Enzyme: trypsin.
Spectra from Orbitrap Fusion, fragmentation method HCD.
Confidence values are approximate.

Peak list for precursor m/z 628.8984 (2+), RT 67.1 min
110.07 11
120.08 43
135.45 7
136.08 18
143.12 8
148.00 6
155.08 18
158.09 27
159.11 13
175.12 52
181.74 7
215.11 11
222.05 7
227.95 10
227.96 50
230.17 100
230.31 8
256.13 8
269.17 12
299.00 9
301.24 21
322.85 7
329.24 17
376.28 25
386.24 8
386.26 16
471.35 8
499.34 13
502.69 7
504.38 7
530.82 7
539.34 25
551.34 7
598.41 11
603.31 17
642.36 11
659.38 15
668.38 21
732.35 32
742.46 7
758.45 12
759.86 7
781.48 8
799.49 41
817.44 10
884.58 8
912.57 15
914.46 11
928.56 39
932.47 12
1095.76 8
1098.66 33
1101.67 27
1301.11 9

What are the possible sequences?
[TMT6plex]-VGIVGSGLIGR
Confidence: 99%

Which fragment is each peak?
158.09 = y1-NH3 | 175.12 = y1 | 215.11 = y2-NH3 | 230.17 = cleaved tag | 301.24 = a1 | 329.24 = b1 | 386.26 = b2 | 471.35 = a3 | 499.34 = b3 | 598.41 = b4 | 642.36 = y7-NH3 | 659.38 = y7 | 742.46 = b6 | 758.45 = y8 | 781.48 = b7-H2O | 799.49 = b7 | 884.58 = a8 | 912.57 = b8 | 928.56 = y10

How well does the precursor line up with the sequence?
Calculation gives m/z 628.8980, hence an error of +0.6 ppm.